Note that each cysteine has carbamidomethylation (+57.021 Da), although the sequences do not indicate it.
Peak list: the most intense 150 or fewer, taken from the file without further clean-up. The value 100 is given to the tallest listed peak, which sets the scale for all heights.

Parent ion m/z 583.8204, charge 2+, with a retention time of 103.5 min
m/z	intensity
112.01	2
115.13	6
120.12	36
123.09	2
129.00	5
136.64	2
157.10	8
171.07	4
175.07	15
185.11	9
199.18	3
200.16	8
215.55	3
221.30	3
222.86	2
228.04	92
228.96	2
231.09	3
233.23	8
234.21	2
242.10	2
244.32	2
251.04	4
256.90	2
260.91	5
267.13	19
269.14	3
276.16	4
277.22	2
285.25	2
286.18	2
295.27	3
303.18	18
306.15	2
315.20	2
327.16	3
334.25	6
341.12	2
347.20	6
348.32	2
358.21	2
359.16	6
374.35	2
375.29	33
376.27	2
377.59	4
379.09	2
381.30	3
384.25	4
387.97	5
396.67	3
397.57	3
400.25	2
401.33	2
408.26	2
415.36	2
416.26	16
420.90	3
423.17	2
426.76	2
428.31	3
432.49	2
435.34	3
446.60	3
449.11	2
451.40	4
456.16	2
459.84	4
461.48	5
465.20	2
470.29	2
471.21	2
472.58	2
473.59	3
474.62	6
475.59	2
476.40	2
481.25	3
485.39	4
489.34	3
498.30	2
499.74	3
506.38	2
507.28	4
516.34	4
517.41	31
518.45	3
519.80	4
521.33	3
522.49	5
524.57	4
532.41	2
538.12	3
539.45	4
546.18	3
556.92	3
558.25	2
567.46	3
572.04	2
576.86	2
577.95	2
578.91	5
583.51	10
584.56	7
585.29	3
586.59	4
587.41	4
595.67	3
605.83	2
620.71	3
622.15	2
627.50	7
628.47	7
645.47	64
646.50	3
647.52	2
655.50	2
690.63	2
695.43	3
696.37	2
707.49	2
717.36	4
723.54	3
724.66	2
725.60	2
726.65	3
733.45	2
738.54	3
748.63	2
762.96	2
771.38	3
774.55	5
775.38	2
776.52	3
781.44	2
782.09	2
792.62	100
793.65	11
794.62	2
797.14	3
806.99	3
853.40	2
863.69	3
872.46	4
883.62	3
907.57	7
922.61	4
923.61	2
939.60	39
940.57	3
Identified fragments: 115.13 b1; 120.12 immonium F; 175.07 y1; 200.16 a2; 228.04 b2; 303.18 y2; 375.29 b3; 376.27 b3 13C; 416.26 y3; 517.41 y4; 518.45 y4 13C; 645.47 y5; 646.50 y5 13C; 792.62 y6; 793.65 y6 13C; 939.60 y7; 940.57 y7 13C
Rank 1: (+43.01)-ALFFQTLQR
P(correct): 85%
Molecular formula: C54H83N15O14 | Share of listed intensity explained: 52% | Measured neutral mass: 1165.626 Da

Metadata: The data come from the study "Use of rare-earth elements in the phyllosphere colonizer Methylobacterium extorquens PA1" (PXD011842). This sample is of Methylorubrum extorquens PA1 origin. Digestion was done with trypsin. For these measurements the instrument was Orbitrap Fusion and fragmentation was done by HCD. Fragments were measured at unit resolution, so match them within 0.5 m/z.